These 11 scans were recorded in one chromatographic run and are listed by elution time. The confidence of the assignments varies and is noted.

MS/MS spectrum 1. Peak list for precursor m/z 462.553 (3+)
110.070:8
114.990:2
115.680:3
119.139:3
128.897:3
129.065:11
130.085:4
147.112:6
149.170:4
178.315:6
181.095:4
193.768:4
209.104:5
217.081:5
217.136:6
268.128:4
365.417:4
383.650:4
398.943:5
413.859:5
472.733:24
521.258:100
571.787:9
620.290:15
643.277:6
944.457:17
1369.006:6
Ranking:
  GADTPPGHGSSFQK (fairly high, 90%)
Modifications: none; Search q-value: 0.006; Stretches of unproven order: G1-A2, P6-Q13
Identified fragments: y10++ 521.26 | y9++ 472.73 | y9 944.46 | y12-H2O++ 620.29 | b2 129.07 | y11++ 571.79 | Imm-H 110.07 | y1 147.11 | int DT 217.08 | y1-NH3 130.09

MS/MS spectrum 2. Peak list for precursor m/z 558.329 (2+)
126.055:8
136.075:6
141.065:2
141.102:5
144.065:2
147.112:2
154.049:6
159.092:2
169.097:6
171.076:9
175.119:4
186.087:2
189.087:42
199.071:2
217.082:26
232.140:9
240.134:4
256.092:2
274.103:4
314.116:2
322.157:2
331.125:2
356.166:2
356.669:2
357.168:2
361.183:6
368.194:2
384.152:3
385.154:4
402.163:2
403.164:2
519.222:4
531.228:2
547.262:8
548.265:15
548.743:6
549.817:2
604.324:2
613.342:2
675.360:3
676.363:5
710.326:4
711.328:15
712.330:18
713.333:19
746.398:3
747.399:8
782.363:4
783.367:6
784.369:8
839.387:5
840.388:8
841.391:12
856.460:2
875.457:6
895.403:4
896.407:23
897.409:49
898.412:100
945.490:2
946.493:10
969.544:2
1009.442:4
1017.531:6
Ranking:
  RGSAAAVVGSLK (fairly high, 90%)
Modifications: none; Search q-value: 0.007; Stretches of unproven order: R1-V7, V8-S10
Identified fragments: b11 969.54 | b10 856.46 | b7 613.34 | y1 147.11 | precursor-NH3++ 549.82

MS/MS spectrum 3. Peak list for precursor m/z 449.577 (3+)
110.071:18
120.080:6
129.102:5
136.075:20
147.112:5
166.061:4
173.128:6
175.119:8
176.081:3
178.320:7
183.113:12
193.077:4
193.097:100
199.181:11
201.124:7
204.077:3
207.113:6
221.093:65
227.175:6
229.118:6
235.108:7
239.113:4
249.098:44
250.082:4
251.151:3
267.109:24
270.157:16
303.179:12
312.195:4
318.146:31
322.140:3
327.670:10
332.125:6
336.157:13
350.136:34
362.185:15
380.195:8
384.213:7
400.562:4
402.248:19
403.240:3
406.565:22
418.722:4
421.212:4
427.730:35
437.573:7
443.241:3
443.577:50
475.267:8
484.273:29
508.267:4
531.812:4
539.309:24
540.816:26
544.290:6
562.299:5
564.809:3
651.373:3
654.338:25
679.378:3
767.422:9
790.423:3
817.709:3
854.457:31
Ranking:
  EHLLSIDHVQR (high, 99%)
Modifications: none; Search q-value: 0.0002; Stretches of unproven order: none
Identified fragments: precursor-H2O+++ 443.58 | b2-H2O 249.10 | y7++ 427.73 | y7 854.46 | y8++ 484.27 | y9++ 540.82 | y5 654.34 | y4 539.31 | b2 267.11 | y10+++ 406.57 | y3 402.25 | Imm-H 110.07 | y4++ 270.16 | b3-H2O 362.19 | y2 303.18 | int LS-H2O 183.11 | int LL-CO 199.18 | y5++ 327.67 | y6 767.42 | b4-H2O 475.27 | y1 175.12 | b3 380.20 | int LS 201.12 | y6++ 384.21 | int LS-CO 173.13 | int ID 229.12 | int LL 227.18 | b5-H2O 562.30 | y9-H2O++ 531.81 | y7-H2O++ 418.72 | a2 239.11 | int HL 251.15 | b7-H2O 790.42

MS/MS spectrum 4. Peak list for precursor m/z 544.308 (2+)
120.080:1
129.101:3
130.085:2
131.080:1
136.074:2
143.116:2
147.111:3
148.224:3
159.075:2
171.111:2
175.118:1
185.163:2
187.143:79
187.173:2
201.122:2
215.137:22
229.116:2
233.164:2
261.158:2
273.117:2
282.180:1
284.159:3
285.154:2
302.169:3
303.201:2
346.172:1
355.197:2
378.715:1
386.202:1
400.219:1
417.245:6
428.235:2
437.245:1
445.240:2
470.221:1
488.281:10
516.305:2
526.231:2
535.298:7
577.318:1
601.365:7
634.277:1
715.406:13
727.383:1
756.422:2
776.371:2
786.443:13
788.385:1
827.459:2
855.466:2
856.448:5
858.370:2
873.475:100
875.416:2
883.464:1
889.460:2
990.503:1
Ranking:
  TLSANLANGVK (high, 99%)
Modifications: none; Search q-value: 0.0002; Stretches of unproven order: T1-L2, G9-V10
Identified fragments: y9 873.48 | a2 187.14 | b2 215.14 | y7 715.41 | y8 786.44 | y5 488.28 | precursor-H2O++ 535.30 | y6 601.37 | y4 417.25 | y9-NH3 856.45 | y1 147.11 | b3 302.17 | b3-H2O 284.16 | y1-H2O 129.10 | int LS 201.12 | y9-H2O++ 428.24 | int SAN 273.12 | y3 303.20 | b4-H2O 355.20 | y9-H2O 855.47 | int SA 159.08 | y1-NH3 130.09 | int LSAN 386.20 | y4-NH3 400.22 | b5-NH3 470.22 | y9++ 437.25 | int SA-CO 131.08

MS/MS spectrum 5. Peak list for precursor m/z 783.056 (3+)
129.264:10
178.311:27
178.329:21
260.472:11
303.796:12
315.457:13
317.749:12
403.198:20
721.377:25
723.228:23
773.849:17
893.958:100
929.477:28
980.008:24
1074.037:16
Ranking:
  AETSTAPEFVAPQPRPPMHQR (low, 60%)
Identified fragments: y15++ 893.96 | y16++ 929.48 | y17++ 980.01 | y19++ 1074.04

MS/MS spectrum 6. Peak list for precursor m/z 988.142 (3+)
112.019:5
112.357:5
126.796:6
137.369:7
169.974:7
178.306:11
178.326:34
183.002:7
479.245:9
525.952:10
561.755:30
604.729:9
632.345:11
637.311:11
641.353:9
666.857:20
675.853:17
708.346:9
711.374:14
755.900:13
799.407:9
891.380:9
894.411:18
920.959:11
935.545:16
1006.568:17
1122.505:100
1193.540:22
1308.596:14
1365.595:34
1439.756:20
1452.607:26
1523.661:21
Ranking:
  LGLGAGRPAAAATSSSAASGDAPMADASATGSSK (fairly high, 90%)
Modifications: none; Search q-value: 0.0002; Stretches of unproven order: L1-A11, T13-S15, S16-A17, G20-D21, P23-M24, A25-D26, S28-A29, T30-K34
Identified fragments: y12 1122.51 | y15 1365.60 | y12++ 561.76 | y16 1452.61 | y13 1193.54 | y17 1523.66 | b17 1439.76 | y10 894.41 | b16-H2O++ 675.85 | b12 1006.57 | b11 935.55 | b17-H2O++ 711.37 | b18++ 755.90 | b15-H2O++ 632.35 | b22++ 920.96 | y7 637.31 | y8 708.35 | b19++ 799.41 | y5 479.25 | b15++ 641.35

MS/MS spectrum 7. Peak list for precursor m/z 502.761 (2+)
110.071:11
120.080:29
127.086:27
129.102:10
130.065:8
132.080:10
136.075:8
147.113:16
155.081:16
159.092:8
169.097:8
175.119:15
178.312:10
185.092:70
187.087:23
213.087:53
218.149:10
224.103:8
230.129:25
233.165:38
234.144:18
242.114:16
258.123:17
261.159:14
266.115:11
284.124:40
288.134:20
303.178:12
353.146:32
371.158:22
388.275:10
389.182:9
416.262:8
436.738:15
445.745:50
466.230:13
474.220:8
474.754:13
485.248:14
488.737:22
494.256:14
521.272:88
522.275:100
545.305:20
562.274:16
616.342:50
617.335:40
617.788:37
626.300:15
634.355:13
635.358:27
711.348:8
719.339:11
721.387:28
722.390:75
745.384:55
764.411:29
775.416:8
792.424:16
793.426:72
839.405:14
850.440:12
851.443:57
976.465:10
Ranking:
  GPSFAELGAR (fairly high, 90%)
Modifications: none; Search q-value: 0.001; Stretches of unproven order: G1-P2, G8-A9
Identified fragments: y6 616.34 | Imm-F 120.08 | a2 127.09 | y5 545.31 | b2 155.08 | b3 242.11 | y1 175.12 | y3 303.18 | y8 850.44 | b4 389.18 | b3-H2O 224.10 | y4 416.26

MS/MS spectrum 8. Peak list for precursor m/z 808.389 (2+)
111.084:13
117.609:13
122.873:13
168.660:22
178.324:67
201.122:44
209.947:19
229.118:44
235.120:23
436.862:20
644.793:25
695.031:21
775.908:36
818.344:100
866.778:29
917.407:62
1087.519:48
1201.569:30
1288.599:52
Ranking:
  DLVSNGLVSSDGMHGK (fairly high, 90%)
Modifications: none; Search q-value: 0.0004; Stretches of unproven order: D1-L2, N5-L7, S9-D11, G12-K16
Identified fragments: y8 818.34 | y9 917.41 | y13 1288.60 | b11 1087.52 | a2 201.12 | b2 229.12 | y12 1201.57 | y13++ 644.79

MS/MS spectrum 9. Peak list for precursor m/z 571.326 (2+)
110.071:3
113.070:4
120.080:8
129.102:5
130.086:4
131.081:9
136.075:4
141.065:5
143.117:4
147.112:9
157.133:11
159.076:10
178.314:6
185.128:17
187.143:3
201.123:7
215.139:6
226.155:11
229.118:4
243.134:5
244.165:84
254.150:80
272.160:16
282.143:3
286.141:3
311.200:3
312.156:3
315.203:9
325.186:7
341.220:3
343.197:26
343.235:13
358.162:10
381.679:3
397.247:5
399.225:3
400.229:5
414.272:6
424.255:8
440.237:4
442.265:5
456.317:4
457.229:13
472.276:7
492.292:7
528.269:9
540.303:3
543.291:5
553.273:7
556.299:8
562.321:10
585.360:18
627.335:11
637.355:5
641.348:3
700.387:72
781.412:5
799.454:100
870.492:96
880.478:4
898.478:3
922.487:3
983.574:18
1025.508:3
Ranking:
  GTLAVDLEVPK (high, 99%)
Modifications: none; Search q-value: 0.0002; Stretches of unproven order: G1-T2
Identified fragments: y7 799.45 | y8 870.49 | y2 244.17 | b3-H2O 254.15 | y6 700.39 | b4 343.20 | y9 983.57 | y5 585.36 | int LA 185.13 | b3 272.16 | int VDLE 457.23 | y3 343.24 | int LA-CO 157.13 | y2-H2O 226.16 | b2 159.08 | precursor-H2O++ 562.32 | int DLE 358.16 | y1 147.11 | a2 131.08 | a4 315.20 | b5-H2O 424.26 | y9++ 492.29 | y4 472.28 | int DL-CO 201.12 | b4-H2O 325.19 | int TL 215.14 | a5 414.27 | y7++ 400.23 | b2-H2O 141.07 | b5 442.27 | b8-H2O 781.41 | y1-H2O 129.10 | int LE 243.13 | b9-H2O 880.48 | y1-NH3 130.09 | int DL 229.12 | int TL-CO 187.14 | int AVD 286.14 | int LAVD 399.23

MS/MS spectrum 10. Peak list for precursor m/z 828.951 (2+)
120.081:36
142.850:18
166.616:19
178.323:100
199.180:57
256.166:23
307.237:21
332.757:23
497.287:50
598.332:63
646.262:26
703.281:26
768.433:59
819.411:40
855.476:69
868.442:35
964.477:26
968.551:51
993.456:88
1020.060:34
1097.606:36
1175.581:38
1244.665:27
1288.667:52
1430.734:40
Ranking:
  LLGEFELSGITPQPR (high, 99%)
Modifications: none; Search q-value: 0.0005; Stretches of unproven order: G3-E4, G9-I10, P12-R15
Identified fragments: y8 855.48 | y5 598.33 | y7 768.43 | a2 199.18 | y9 968.55 | y4 497.29 | y13 1430.73 | y10 1097.61 | Imm-F 120.08 | y11 1244.67

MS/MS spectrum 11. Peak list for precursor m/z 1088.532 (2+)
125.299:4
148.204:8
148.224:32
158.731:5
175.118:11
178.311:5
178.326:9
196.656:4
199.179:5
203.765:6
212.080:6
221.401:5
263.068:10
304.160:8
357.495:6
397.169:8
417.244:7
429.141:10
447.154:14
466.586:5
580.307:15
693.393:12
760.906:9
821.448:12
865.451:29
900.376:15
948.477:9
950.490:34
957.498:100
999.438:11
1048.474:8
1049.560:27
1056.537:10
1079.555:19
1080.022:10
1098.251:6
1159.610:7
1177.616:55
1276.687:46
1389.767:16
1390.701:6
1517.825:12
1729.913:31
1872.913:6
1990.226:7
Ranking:
  M[Oxidation]DPSPDQLVQVEQLYLER (high, 99%)
Modifications: oxidation on M1; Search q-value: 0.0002; Stretches of unproven order: M1-D2, P3-S4, P5-D6
Identified fragments: y16++ 957.50 | y9 1177.62 | y10 1276.69 | y7 950.49 | y14 1729.91 | y14++ 865.45 | y8 1049.56 | y11 1389.77 | b8 900.38 | y4 580.31 | b4 447.15 | y12 1517.83 | y5 693.39 | y6 821.45 | b9 999.44 | y1 175.12 | precursor-NH3++ 1080.02 | b4-H2O 429.14 | b2 263.07 | precursor-CH4SO++ 1056.54 | y2 304.16 | int DPSP 397.17 | y3 417.24 | y9-H2O 1159.61 | b16 1872.91

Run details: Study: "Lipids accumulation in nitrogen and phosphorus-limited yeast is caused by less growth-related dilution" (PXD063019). Species in the dataset: Yarrowia lipolytica and Rhodotorula toruloides. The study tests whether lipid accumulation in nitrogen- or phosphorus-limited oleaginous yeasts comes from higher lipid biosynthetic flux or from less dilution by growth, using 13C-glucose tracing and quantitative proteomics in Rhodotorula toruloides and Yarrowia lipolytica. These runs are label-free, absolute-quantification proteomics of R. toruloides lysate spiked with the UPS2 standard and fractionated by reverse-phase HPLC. Conditions of this sample: strain: IFO0880; material: cells; method: label-free data-dependent acquisition, Orbitrap Fusion Lumos. The digesting enzyme was trypsin. Fragmentation method: HCD.